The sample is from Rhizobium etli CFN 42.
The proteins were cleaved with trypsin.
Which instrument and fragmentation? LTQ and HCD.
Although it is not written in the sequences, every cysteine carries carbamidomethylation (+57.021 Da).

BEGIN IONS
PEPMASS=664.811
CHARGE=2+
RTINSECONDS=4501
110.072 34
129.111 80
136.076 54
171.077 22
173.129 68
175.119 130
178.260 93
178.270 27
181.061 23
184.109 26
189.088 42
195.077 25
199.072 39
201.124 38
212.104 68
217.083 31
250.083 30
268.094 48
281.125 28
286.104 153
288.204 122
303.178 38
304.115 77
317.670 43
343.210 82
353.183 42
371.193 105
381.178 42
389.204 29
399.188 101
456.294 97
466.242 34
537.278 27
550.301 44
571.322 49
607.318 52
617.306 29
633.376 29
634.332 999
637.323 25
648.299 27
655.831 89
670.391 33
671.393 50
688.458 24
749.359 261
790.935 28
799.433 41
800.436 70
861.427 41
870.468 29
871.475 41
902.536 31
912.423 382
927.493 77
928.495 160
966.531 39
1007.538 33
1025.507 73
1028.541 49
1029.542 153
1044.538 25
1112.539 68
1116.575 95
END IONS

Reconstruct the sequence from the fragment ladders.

Precursor neutral mass is 1327.607 Da (m/z 664.811, charge state 2+).

y ions in order from the C-terminus, measured from water plus a proton (19.018):
y1 175.119: +156.101 = R
y2 303.178: +128.059 = Q
y3 466.242: +163.064 = Y
y4 537.278: +71.036 = A
y5 634.332: +97.054 = P
y6 749.359: +115.027 = D
y7 912.423: +163.064 = Y
y8 1025.507: +113.084 = L/I
y9 1112.539: +87.032 = S
Between the last y ion and the whole peptide (MH+): 216.08 = a gap that fits D + T, or E + S (order open)

The b ions, taken from the N-terminus, build up from a proton (1.007):
b2 217.083: +216.076 = a gap that fits D + T, or E + S (order open)
b3 304.115: +87.032 = S

Together the steps give [gap 216.076]SLYDPAYQR, with each open stretch written as its mass. Any L could be I.

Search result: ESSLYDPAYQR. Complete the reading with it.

ES accounts for the 216.076 gap (calc. 216.075).
Peptide mass: 1327.604 Da (calculated).

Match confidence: almost certain
Peak assignments: {"136.076": "imm Y", "173.129": "int. SL-CO", "175.119": "y1", "189.088": "a2", "199.072": "b2-H2O", "201.124": "int. SL", "217.083": "b2", "286.104": "b3-H2O", "303.178": "y2", "304.115": "b3", "317.670": "y5^2+", "399.188": "b4-H2O", "466.242": "y3", "537.278": "y4", "617.306": "y5-NH3", "634.332": "y5", "749.359": "y6", "912.423": "y7", "1025.507": "y8", "1112.539": "y9"}
Likely interfering peptide: NPSTGAEVDIPAR [z=2] - b2 212.104, y3 343.210, y4 456.294, y5 571.322, y6 670.391, y7 799.433, y8 870.468, y9 927.493, y10 1028.541